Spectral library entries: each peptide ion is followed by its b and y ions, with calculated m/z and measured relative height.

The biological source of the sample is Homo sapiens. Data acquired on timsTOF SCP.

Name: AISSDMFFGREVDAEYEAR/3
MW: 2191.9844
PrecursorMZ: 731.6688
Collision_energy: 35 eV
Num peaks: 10
359.193 40 b4
476.722 100 y8++
538.262 60 y4
667.305 6 y5
738.342 64 y6
794.873 87 y13++
853.369 12 y7
860.393 65 y14++
961.423 34 y16++
1004.939 65 y17++

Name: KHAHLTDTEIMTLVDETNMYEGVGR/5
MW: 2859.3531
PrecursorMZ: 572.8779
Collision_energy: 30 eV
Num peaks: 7
388.230 45 y4
517.257 100 b9++
517.273 35 y5
573.799 85 b10++
680.336 63 y6
1026.467 54 y9
1155.510 69 y10

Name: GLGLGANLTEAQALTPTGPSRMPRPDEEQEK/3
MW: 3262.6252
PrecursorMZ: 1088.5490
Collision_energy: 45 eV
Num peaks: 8
228.134 17 b3
404.214 75 y3
469.277 34 b6
583.320 67 b7
662.299 100 y5
926.494 38 b10
1070.029 32 y19++
1462.214 69 y27++

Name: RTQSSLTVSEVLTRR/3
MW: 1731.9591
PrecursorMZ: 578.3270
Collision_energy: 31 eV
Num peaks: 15
237.127 63 b4++
386.215 45 b3
473.247 45 b4
480.759 81 b9++
530.809 100 y9++
545.280 29 b10++
545.352 21 y4
560.279 37 b5
673.363 37 b6
674.383 28 y12++
738.412 50 y13++
774.410 33 b7
779.931 34 b14++
788.936 80 y14++
873.479 22 b8

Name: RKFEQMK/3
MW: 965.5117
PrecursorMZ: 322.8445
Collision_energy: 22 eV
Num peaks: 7
278.153 51 y2
285.203 58 b2
345.190 63 b5++
406.212 100 y3
535.254 29 y4
561.314 79 b4
689.373 46 b5

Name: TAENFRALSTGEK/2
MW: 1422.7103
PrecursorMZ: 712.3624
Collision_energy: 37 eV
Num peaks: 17
276.155 82 y2
302.135 53 b3
333.177 100 y3
434.225 53 y4
521.257 80 y5
563.246 41 b5
634.341 16 y6
705.378 82 y7
719.347 33 b6
790.384 45 b7
861.479 13 y8
903.468 26 b8
990.500 56 b9
1008.547 55 y9
1122.590 46 y10
1148.569 44 b11
1277.612 37 b12

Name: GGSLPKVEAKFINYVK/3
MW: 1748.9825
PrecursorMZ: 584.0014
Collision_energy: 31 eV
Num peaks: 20
246.181 54 y2
315.166 52 b4
392.224 73 y6++
412.219 42 b5
491.790 77 y8++
523.287 64 y4
557.816 57 b11++
636.372 66 y5
639.382 77 b7
669.893 64 y11++
671.380 53 b13++
718.419 100 y12++
752.912 82 b14++
768.425 69 b8
783.440 51 y6
802.446 50 b15++
818.477 45 y14++
839.462 33 b9
911.535 25 y7
982.572 14 y8

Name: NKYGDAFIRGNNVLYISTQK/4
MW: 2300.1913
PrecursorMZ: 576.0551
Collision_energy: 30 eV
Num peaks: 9
376.219 88 y3
406.208 66 b3
463.251 42 y4
576.335 69 y5
618.810 51 b11++
675.831 82 b12++
739.398 94 y6
781.907 100 b14++
796.362 85 b7

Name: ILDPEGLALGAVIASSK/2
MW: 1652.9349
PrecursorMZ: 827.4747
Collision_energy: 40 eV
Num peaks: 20
321.177 73 y3
342.202 41 b3
392.214 14 y4
439.255 25 b4
505.298 31 y5
568.298 64 b5
604.366 21 y6
625.319 8 b6
675.404 31 y7
732.425 100 y8
738.403 30 b7
809.440 24 b8
845.509 46 y9
916.546 17 y10
922.524 33 b9
1029.630 13 y11
1050.583 18 b11
1086.652 5 y12
1149.651 19 b12
1312.747 8 y14

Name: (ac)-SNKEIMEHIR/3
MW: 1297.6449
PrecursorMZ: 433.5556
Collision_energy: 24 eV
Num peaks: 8
213.135 32 y3++
244.093 16 b2
277.656 9 y4++
425.262 52 y3
528.287 20 y8++
554.305 100 y4
745.355 12 b6
874.398 9 b7

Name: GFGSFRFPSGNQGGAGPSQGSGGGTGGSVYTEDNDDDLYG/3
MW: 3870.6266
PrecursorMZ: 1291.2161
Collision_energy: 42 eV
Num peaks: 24
239.103 67 y2
352.187 37 y3
467.214 30 y4
577.773 74 b11++
652.320 45 b6
670.313 38 b13++
698.823 68 b14++
734.342 62 b15++
762.853 100 b16++
799.389 51 b7
918.924 58 b19++
926.337 46 y8
947.435 46 b20++
983.473 29 b9
990.951 32 b21++
1019.462 48 b22++
1055.380 40 y9
1156.428 50 y10
1184.028 38 b27++
1277.079 14 b29++
1282.596 45 b12
1358.610 76 b30++
1467.676 5 b15
1473.656 55 b32++

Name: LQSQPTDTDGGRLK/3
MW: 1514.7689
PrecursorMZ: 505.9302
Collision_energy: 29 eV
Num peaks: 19
242.150 39 b2
329.182 49 b3
373.711 53 y7++
416.298 26 y3
431.225 22 y8++
457.241 96 b4
473.319 42 y4
481.749 59 y9++
530.275 100 y10++
530.341 65 y5
637.820 58 y12++
645.368 67 y6
655.341 29 b6
685.339 50 b13++
701.850 48 y13++
746.416 37 y7
861.442 54 y8
962.490 40 y9
1059.543 44 y10

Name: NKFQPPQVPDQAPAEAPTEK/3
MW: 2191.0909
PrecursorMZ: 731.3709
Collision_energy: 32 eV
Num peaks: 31
243.145 68 b2
259.640 35 b4++
356.692 78 b6++
420.722 48 b7++
421.716 77 y8++
457.235 46 y9++
470.256 63 b8++
474.256 46 y4
518.272 69 b4
518.782 41 b9++
521.264 52 y10++
545.293 23 y5
576.296 63 b10++
615.325 26 b5
627.304 64 y12++
640.325 56 b11++
674.336 38 y6
675.844 100 b12++
676.838 58 y13++
712.378 15 b6
745.373 31 y7
789.394 57 y15++
824.410 27 b15++
837.920 64 y16++
840.436 9 b7
842.425 58 y8
913.463 31 y9
939.505 36 b8
1041.521 28 y10
1156.548 10 y11
1253.601 12 y12